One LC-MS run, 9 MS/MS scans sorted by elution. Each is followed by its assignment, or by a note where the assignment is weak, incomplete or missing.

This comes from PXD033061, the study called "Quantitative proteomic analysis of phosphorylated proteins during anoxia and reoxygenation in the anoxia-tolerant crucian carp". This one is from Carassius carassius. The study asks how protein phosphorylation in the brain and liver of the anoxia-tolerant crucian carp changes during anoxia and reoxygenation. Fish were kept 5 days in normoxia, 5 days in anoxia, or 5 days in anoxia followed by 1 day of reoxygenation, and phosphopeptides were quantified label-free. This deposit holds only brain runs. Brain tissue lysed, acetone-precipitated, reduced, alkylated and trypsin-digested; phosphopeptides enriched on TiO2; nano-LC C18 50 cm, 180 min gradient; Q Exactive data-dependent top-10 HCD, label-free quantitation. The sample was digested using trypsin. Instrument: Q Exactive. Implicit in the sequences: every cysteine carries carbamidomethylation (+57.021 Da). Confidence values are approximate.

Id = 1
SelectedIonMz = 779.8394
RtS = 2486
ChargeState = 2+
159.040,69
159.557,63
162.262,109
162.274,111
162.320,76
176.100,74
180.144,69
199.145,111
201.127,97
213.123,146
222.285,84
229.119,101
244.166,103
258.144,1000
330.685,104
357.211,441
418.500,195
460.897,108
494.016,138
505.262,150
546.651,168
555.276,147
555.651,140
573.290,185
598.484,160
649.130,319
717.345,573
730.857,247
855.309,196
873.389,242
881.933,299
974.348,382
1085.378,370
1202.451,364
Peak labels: 244.166 (y(2)), 974.348 (y(8)), 1202.451 (y(10)), 258.144 (b(3)), 357.211 (b(4)), 855.309 (y(7)-18), 1085.378 (y(9)-18), 730.857 (p-98^2), 229.119 (VE internal)
Peptide candidates: {"TGVVVETEGDM(ox)T(ph)PK": "80%", "TGVVVET(ph)EGDM(ox)TPK": "10%"}
Localization is not certain.
Observed mass: 1557.664 Da

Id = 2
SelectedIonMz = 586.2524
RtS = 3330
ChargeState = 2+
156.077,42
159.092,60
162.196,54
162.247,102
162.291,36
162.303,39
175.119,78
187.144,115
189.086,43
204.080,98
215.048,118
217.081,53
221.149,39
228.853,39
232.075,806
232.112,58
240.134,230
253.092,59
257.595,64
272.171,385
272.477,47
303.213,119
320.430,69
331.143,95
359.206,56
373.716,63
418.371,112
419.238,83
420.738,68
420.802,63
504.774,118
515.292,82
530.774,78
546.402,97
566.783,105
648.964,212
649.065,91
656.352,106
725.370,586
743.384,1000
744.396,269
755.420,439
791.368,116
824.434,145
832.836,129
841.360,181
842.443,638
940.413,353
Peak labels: 175.119 (y(1)), 272.171 (y(2)), 419.238 (y(3)), 841.360 (y(7)), 232.075 (b(2)), 331.143 (b(3)), 656.352 (y(6)-98), 743.384 (y(7)-98), 842.443 (y(8)-98), 204.080 (a(2))
Peptide candidates: {"ACVSS(ph)PAFPR": "95%"}
PTMs: phosphorylation on S5; Precursor error: +0.8 ppm; Observed mass: 1170.490 Da

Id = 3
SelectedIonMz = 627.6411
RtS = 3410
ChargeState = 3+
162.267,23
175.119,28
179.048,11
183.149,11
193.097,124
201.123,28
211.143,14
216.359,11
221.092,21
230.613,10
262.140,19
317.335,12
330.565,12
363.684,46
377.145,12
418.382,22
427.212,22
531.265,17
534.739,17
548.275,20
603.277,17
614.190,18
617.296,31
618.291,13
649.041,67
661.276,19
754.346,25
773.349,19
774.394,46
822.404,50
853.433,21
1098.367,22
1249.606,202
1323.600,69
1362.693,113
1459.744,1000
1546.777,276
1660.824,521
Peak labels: 175.119 (y(1)), 531.265 (y(9)^2), 1249.606 (y(11)), 1362.693 (y(12)), 1459.744 (y(13)), 1546.777 (y(14)), 1660.824 (y(15)), 221.092 (b(2)), 822.404 (y(15)-17^2), 193.097 (a(2)), 183.149 (PL-28 internal), 201.123 (LS internal), 211.143 (PL internal)
Peptide candidates: {"GYNSPLSTPRPGTCAFR": "90%"}
PTMs: only the fixed ones; Precursor error: +0.8 ppm; Observed mass: 1879.901 Da

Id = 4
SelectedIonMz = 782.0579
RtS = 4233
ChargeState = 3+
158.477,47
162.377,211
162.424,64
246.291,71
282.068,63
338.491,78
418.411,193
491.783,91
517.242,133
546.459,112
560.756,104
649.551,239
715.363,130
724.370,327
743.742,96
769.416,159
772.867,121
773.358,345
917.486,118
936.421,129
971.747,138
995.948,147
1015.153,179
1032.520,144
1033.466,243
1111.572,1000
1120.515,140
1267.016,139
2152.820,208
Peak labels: 936.421 (y(8)), 1033.466 (y(9)), 517.242 (y(9)^2), 1120.515 (y(10)), 560.756 (y(10)^2), 769.416 (b(6)), 1111.572 (b(10))
Peptide candidates: {"RIEIQEVGGEISPSTSS(ph)PLHK": "60%", "RIEIQEVGGEISPSTS(ph)SPLHK": "20%", "RIEIQEVGGEISPST(ph)SSPLHK": "10%"}
Localization is not certain.
Observed mass: 2343.152 Da

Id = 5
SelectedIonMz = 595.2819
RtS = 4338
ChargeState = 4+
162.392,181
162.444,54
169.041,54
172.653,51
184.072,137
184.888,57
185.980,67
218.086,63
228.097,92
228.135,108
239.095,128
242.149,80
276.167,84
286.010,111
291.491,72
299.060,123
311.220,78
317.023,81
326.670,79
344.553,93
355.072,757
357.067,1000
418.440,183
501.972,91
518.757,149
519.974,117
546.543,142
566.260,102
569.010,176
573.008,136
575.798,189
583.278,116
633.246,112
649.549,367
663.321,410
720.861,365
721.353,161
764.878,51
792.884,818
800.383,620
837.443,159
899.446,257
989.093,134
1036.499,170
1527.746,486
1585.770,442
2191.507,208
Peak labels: 276.167 (y(2)), 663.321 (y(5)), 800.383 (y(6)), 899.446 (y(7)), 1036.499 (y(8)), 518.757 (y(8)^2), 720.861 (y(12)^2), 1527.746 (y(13)), 792.884 (y(14)^2), 228.097 (b(3)-98), 583.278 (b(6)-98)
Peptide candidates: {"S(ph)TGQLNLGSGSFLHVHYSHTR": "55%", "ST(ph)GQLNLGSGSFLHVHYSHTR": "45%"}
Localization is not certain.
Observed mass: 2377.098 Da

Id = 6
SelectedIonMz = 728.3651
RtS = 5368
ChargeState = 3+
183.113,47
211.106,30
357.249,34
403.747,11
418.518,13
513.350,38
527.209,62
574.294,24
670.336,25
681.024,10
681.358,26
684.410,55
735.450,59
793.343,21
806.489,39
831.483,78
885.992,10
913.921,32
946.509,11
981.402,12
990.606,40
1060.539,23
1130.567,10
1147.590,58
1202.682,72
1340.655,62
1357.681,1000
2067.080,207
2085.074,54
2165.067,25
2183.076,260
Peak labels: 357.249 (y(3)), 735.450 (y(6)), 806.489 (y(7)), 403.747 (y(7)^2), 990.606 (y(9)), 1202.682 (y(11)), 885.992 (y(16)^2), 981.402 (b(9)), 793.343 (b(15)^2), 913.921 (b(17)^2), 2183.076 (p)
Peptide candidates: {"SGTS(ph)PEKVDPDALAHLQPLK": "60%", "S(ph)GTSPEKVDPDALAHLQPLK": "20%", "SGT(ph)SPEKVDPDALAHLQPLK": "10%"}
Localization is not certain.
Observed mass: 2182.073 Da

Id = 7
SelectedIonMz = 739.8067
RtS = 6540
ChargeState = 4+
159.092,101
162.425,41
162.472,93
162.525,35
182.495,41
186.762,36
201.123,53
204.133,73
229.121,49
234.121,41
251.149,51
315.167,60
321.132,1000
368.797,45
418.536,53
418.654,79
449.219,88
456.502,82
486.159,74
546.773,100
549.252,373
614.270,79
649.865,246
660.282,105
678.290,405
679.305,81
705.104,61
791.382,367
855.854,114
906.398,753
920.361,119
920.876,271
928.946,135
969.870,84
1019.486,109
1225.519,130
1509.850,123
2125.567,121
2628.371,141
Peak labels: 204.133 (y(2)), 549.252 (y(5)), 678.290 (y(6)), 791.382 (y(7)), 906.398 (y(8)), 1019.486 (y(9)), 251.149 (b(2)), 315.167 (y(3)-18), 660.282 (y(6)-18), 855.854 (b(14)-98^2), 159.092 (W immonium)
Peptide candidates: {"LHKTEDGEWEWS(ph)DDELDLESEEGK": "55%", "LHKT(ph)EDGEWEWSDDELDLESEEGK": "35%"}
Localization is not certain.
Observed mass: 2955.198 Da

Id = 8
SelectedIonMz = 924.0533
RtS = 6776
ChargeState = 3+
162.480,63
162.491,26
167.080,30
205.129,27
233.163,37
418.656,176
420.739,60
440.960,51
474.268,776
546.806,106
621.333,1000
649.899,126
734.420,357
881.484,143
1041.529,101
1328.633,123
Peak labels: 474.268 (y(4)), 621.333 (y(5)), 734.420 (y(6)), 881.484 (y(7)), 1328.633 (y(12))
Peptide candidates: {"(pyro)-QGSKDSTDGS(ph)TNSNSSDGTFIFPTTR": "10%", "(pyro)-QGSKDS(ph)TDGSTNSNSSDGTFIFPTTR": "10%", "(pyro)-QGSKDSTDGSTNS(ph)NSSDGTFIFPTTR": "10%", "(pyro)-QGS(ph)KDSTDGSTNSNSSDGTFIFPTTR": "10%"}
Localization is not certain.
Observed mass: 2769.138 Da

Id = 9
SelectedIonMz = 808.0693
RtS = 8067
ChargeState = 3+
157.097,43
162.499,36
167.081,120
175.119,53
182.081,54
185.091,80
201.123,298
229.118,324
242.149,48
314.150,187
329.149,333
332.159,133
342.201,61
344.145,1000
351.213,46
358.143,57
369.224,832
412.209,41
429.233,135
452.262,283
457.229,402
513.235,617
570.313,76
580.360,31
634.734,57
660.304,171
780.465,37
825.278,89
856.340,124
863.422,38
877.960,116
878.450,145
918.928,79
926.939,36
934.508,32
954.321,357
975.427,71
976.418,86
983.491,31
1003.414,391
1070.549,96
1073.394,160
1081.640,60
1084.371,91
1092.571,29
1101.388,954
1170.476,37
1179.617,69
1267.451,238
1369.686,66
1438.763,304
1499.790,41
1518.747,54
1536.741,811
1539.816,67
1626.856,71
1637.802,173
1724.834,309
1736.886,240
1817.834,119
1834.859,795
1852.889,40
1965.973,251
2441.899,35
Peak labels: 175.119 (y(1)), 369.224 (y(3)), 878.450 (y(7)), 1092.571 (y(9)), 1179.617 (y(10)), 1536.741 (y(13)), 1637.802 (y(14)), 1724.834 (y(15)), 1852.889 (y(16)), 926.939 (y(16)^2), 1965.973 (y(17)), 229.118 (b(2)), 344.145 (b(3)), 457.229 (b(4)), 570.313 (b(5)), 351.213 (y(3)-18), 452.262 (y(4)-98), 580.360 (y(5)-98), 780.465 (y(7)-98), 1081.640 (y(10)-98), 1438.763 (y(13)-98), 1518.747 (y(13)-18), 1539.816 (y(14)-98), 1626.856 (y(15)-98), 1834.859 (y(16)-18), 877.960 (y(16)-98^2), 934.508 (y(17)-98^2), 201.123 (a(2)), 429.233 (a(4)), 242.149 (IQ internal), 342.201 (LDL internal), 358.143 (PME internal)
Peptide candidates: {"DLDLIQSTPMESTLSLKT(ph)PPR": "98%"}
PTMs: phosphorylation on T18; Precursor error: -0.1 ppm; Observed mass: 2421.186 Da